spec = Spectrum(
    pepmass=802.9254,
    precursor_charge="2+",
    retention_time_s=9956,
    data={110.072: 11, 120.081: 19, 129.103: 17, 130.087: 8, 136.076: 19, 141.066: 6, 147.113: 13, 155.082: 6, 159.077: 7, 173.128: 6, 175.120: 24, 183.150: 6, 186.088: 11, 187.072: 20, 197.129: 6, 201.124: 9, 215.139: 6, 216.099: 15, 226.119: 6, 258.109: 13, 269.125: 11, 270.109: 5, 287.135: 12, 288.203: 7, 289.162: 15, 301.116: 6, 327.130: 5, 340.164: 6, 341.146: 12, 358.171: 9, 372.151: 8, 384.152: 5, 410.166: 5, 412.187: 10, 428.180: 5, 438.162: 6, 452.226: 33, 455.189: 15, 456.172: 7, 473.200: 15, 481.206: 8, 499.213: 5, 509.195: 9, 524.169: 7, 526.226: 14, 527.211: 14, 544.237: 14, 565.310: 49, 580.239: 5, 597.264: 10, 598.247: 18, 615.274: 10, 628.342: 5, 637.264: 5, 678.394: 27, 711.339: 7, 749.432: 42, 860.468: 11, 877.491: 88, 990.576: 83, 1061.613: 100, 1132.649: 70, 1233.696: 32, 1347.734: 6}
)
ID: ADANTAAIQAILYNR, 99%
Chemical formula: C69H113N21O23
Theoretical neutral mass: 1603.8318 Da
Precursor error: +2.8 ppm
Matched intensity: 78%
Cleavages seen: 13 of 14
Source protein: NADH-ubiquinone oxidoreductase chain 5 (MT-ND5, P03915)
Protein's organism: Homo sapiens
Neutral mass: 1603.836 Da
Residues the ladder does not order: A1-D2
Fragment assignments: 175.120 y1, 289.162 y2, 452.226 y3, 565.310 y4, 678.394 y5, 749.432 y6, 877.491 y7, 990.576 y8, 1061.613 y9, 1132.649 y10, 1233.696 y11, 1347.734 y12, 187.072 b2, 258.109 b3, 372.151 b4, 473.200 b5, 544.237 b6, 615.274 b7, 860.468 y7-NH3, 455.189 b5-H2O, 456.172 b5-NH3, 526.226 b6-H2O, 527.211 b6-NH3, 597.264 b7-H2O, 598.247 b7-NH3, 711.339 b8-NH3, 159.077 a2, 186.088 internal-AN, 216.099 internal-NT, 269.125 internal-ANT-H2O, 287.135 internal-ANT, 301.116 internal-DAN, 358.171 internal-ANTA, 136.076 imm. Y

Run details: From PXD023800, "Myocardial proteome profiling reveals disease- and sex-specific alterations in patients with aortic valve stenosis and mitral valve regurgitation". The sample was taken from Homo sapiens. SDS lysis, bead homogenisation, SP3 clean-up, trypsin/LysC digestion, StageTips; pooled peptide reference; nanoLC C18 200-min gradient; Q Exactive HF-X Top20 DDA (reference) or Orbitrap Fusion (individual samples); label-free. Conditions of this sample: run type: pooled QC; method: Q Exactive HF-X, label-free data-dependent acquisition, unfractionated. Protein cleavage by trypsin. Fragmentation used: HCD.